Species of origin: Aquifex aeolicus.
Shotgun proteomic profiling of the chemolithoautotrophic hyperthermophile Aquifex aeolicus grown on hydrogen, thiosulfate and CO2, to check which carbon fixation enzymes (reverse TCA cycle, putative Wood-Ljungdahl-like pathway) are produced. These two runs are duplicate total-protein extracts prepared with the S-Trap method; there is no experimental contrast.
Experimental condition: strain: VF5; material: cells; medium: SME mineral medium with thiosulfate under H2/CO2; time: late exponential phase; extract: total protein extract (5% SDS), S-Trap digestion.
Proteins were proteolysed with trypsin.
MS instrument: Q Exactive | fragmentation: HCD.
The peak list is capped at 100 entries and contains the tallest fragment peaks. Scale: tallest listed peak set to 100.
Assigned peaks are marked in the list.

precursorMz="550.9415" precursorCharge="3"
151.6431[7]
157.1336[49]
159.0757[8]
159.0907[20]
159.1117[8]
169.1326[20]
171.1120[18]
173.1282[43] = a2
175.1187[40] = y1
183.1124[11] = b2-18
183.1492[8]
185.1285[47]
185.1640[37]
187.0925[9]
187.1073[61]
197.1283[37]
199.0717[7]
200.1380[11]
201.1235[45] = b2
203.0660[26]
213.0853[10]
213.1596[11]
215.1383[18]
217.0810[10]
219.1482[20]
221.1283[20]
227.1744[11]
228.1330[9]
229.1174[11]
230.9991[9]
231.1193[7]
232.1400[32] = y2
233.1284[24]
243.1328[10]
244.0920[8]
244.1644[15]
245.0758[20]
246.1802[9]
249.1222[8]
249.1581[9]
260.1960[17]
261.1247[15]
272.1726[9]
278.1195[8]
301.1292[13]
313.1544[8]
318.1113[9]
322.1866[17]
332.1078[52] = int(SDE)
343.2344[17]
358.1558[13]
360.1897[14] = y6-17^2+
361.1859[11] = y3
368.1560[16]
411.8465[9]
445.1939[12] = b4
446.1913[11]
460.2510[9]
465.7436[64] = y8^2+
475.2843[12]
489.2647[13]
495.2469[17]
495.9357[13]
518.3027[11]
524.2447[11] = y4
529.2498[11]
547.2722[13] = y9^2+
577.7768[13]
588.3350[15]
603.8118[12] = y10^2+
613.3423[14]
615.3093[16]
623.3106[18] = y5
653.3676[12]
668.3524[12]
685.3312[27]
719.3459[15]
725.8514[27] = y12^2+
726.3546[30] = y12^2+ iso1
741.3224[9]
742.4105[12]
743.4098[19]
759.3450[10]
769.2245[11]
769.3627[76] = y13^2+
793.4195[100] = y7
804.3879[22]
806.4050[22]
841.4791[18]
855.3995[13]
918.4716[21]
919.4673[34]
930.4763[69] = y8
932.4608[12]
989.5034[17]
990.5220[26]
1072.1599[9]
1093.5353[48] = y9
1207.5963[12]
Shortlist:
- ISDEIYHGLVYEGR (confidence 99%)
Modifications: none; Theoretical neutral mass: 1649.8049 Da; Precursor mass error: -1.4 ppm; Bonds covered: 11 of 13; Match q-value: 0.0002; Protein: Aminotransferase (AspC family) (aspC3, O66737); Species: Aquifex aeolicus; Order taken from the database: D3-E4, G8-L9